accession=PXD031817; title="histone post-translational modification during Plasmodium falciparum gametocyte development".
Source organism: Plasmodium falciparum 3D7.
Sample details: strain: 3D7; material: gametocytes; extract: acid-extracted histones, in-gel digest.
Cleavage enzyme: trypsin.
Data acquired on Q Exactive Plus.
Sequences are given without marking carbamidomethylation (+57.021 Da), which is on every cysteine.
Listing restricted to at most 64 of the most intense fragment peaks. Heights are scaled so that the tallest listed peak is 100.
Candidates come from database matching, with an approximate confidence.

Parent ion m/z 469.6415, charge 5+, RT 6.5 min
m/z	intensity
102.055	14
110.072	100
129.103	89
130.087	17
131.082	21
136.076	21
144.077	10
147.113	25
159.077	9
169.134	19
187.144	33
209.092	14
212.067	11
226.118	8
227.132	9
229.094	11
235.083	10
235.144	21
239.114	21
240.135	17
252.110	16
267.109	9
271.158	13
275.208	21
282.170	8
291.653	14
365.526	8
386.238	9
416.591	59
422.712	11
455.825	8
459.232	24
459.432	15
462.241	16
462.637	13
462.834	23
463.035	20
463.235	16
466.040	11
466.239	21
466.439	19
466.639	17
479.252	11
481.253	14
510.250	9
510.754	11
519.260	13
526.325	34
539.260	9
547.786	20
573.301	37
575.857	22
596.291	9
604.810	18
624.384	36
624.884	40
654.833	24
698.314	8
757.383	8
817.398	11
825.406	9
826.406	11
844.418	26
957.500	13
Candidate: NKTHTINNNVNHLSSEHEKK
Confidence in the match: 99%
Calculated mass: 2343.1680 Da
Mass error: +1.3 ppm
Source protein: Uncharacterized protein (PF3D7_1404200, Q8IM52)
Residues: 41-60
Taxon: Plasmodium falciparum
Peak annotations: 102.055 -> immonium E | 110.072 -> immonium H | 129.103 -> y1-H2O | 130.087 -> y1-NH3 | 147.113 -> y1 | 226.118 -> b2-NH3 | 271.158 -> y4++ | 275.208 -> y2 | 291.653 -> b5++ | 365.526 -> y9+++ | 386.238 -> y3-H2O | 422.712 -> y7++ | 462.241 -> b8++ | 463.235 -> b12+++ | 466.040 -> precursor-H2O^5 | 466.239 -> precursor-NH3^5 | 466.439 -> precursor-NH3^5 M+1 | 466.639 -> precursor-NH3^5 M+2 | 479.252 -> y8++ | 481.253 -> b4 | 510.250 -> b9-H2O++ | 510.754 -> b9-NH3++ | 519.260 -> b9++ | 547.786 -> y9++ | 596.291 -> y10-NH3++ | 604.810 -> y10++ | 757.383 -> y6 | 825.406 -> y14++ | 826.406 -> y7-H2O | 844.418 -> y7 | 957.500 -> y8